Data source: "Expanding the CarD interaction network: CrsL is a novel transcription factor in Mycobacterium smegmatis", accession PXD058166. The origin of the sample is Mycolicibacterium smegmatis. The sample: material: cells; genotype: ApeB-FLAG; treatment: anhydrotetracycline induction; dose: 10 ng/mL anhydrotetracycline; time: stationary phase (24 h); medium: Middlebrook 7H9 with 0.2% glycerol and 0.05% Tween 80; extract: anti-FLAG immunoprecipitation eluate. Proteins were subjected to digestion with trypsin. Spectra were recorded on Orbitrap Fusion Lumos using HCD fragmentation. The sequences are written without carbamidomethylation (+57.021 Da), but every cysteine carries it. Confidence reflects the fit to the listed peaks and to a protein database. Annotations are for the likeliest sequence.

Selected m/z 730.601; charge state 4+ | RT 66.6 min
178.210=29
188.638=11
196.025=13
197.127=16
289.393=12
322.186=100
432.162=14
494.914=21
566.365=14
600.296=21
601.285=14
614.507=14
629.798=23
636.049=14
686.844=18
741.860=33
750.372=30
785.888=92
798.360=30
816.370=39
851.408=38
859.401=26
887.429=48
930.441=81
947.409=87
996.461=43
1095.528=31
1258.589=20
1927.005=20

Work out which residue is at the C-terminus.
It is arginine (R).

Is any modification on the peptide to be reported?
No, there is none to report.

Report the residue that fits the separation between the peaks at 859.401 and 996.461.
Difference 137.060, in line with histidine (H) (residue mass 137.059).

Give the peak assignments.
y(2) (322.186); y(7) (859.401); y(8) (996.461); y(9) (1095.528); y(10) (1258.589); y(10)²⁺ (629.798); y(12)²⁺ (750.372); y(13)²⁺ (785.888); y(14)²⁺ (851.408); y(16)²⁺ (930.441); b(5) (600.296); b(7) (816.370); b(8) (947.409); y(12)-NH3²⁺ (741.860); b(7)-H2O (798.360)

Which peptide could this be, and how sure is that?
KQDEVESMISAMAQLYVHGHDLDFR
Confidence: secure, 99%

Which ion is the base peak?
At m/z 322.186: y(2), corresponding to the last 2 residues (FR), charge 1+.

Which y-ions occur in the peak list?
y2, y7, y8, y9, y10, y12, y13, y14 and y16.